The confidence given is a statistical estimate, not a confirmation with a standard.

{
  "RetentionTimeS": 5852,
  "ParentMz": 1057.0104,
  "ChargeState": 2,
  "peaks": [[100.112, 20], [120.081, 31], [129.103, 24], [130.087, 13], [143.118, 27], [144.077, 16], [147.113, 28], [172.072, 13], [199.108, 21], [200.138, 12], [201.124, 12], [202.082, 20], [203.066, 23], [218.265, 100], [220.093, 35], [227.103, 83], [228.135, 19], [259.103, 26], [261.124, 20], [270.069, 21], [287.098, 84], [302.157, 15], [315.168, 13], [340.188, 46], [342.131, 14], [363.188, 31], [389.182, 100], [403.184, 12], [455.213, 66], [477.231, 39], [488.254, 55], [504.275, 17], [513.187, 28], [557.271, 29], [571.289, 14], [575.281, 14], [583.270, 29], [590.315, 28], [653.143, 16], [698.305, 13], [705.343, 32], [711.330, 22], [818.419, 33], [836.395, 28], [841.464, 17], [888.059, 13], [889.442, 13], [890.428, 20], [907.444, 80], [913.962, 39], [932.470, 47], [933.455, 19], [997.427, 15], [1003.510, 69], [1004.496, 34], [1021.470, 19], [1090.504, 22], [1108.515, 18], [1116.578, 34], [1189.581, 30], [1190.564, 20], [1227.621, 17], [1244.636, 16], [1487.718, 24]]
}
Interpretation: [+57.0215]-NDPELDQQLANLDLNSEK
Match probability: 0.70
Also possible: ND[+57.0215]PELDQQLANLDLNSEK, 0.20; something unlisted, 0.10
The doubt is over which residue is modified.
Protein match: ATP-dependent RNA helicase DDX3Y (DDX3Y, O15523); Protein's organism: Homo sapiens; Observed mass: 2112.006 Da
Peaks accounted for, assuming the first:
* 129.103 = y1-H2O
* 130.087 = y1-NH3
* 144.077 = a1
* 147.113 = y1
* 172.072 = b1
* 259.103 = a2
* 270.069 = b2-NH3
* 287.098 = b2
* 315.168 = internal LNS
* 340.188 = internal PEL
* 342.131 = internal DPE
* 363.188 = y3
* 455.213 = internal DPEL
* 477.231 = y4
* 513.187 = b4
* 583.270 = internal PELDQ
* 590.315 = y5
* 705.343 = y6
* 711.330 = internal PELDQQ
* 818.419 = y7
* 913.962 = y16(2+)
* 932.470 = y8
* 997.427 = b8
* 1003.510 = y9
* 1116.578 = y10
* 1227.621 = y11-NH3
* 1244.636 = y11
* 1487.718 = y13

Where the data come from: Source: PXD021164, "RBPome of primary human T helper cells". The biological source of the sample is Homo sapiens. Experimental condition: material: CD4+ T helper cells (TH0 culture); treatment: UV crosslinking; extract: oligo-dT RNA interactome capture eluate, RNase treated. The protease here was trypsin. Setup: Q Exactive HF, HCD.